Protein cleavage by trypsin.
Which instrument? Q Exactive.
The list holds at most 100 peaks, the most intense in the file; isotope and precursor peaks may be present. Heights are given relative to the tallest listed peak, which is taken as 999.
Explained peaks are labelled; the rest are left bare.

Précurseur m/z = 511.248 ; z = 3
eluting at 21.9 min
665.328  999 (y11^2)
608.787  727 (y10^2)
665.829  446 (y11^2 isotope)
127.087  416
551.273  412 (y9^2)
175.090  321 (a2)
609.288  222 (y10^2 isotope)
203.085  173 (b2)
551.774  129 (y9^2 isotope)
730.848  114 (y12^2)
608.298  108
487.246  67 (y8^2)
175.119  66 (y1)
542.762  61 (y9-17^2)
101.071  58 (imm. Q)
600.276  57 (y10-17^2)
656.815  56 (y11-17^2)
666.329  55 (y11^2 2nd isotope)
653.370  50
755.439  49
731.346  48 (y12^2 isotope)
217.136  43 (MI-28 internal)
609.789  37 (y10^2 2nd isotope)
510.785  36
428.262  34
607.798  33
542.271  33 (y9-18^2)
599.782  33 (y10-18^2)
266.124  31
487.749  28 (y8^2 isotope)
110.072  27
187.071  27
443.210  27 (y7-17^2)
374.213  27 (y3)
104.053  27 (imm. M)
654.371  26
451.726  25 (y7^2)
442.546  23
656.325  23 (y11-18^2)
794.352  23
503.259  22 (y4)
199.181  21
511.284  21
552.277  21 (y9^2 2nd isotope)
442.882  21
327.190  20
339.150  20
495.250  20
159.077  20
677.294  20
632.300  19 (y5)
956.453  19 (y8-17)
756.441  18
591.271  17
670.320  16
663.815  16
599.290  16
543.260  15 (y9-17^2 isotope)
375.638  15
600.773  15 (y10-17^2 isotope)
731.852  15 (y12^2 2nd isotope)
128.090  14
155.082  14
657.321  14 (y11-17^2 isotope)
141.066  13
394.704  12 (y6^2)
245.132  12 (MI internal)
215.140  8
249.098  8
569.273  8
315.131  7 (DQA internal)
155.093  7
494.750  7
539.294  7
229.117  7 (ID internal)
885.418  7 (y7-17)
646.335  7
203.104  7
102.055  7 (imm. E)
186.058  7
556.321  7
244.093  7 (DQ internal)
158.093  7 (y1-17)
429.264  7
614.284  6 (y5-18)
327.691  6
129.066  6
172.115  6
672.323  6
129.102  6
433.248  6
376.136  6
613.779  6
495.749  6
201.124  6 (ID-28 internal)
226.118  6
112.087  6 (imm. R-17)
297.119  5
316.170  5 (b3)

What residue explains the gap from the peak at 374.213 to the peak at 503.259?
The step is 129.046; glutamate (E) has residue mass 129.043 and matches it.

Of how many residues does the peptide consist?
Peptide length = 13 residues.

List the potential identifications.
AMIDQANREEQAR [99%]

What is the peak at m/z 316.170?
The peak at m/z 316.170 comes from b3, that is, the first 3 residues (AMI), charge 1+.

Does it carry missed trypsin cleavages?
No cut occurred after R8, so the count is 1.

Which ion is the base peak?
Identity of m/z 665.328: y11^2 - the last 11 residues (IDQANREEQAR), charge 2+.